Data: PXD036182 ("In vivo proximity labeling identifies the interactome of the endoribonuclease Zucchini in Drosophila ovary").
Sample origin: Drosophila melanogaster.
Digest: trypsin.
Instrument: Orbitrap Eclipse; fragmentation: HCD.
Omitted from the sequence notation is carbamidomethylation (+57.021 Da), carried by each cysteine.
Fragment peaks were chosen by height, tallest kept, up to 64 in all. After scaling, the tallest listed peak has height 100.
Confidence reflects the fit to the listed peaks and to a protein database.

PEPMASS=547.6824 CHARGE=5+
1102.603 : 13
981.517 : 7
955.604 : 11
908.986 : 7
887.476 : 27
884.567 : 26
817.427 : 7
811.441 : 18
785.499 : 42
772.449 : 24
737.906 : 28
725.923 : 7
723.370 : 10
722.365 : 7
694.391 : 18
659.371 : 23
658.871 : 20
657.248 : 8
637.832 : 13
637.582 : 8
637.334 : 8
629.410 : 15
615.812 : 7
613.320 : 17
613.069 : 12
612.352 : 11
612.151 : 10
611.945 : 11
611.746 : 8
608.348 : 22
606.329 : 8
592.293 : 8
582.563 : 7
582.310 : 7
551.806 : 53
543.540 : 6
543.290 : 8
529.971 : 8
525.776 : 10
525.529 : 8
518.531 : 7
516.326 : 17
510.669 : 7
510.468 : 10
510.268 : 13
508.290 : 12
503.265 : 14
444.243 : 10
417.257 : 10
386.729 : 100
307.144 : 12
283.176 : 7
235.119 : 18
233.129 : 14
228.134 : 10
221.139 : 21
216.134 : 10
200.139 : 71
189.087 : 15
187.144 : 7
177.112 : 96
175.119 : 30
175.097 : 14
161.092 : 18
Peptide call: STPHGKQVM[Oxidation]MFSATLSKDIRPVCK, low, 55%; alternatively STPHGKQVMM[Oxidation]FSATLSKDIRPVCK, low, 45%
The doubt is over which residue is modified.
Annotated peaks (best match):
m/z 307.144: y2
m/z 503.265: y4
m/z 659.371: y5
m/z 772.449: y6
m/z 386.729: y6++
m/z 887.476: y7
m/z 444.243: y7++
m/z 508.290: y8++
m/z 1102.603: y9
m/z 551.806: y9++
m/z 608.348: y10++
m/z 658.871: y11++
m/z 694.391: y12++
m/z 737.906: y13++
m/z 811.441: y14++
m/z 189.087: b2
m/z 543.290: y9-NH3++
m/z 817.427: b8-H2O
m/z 161.092: a2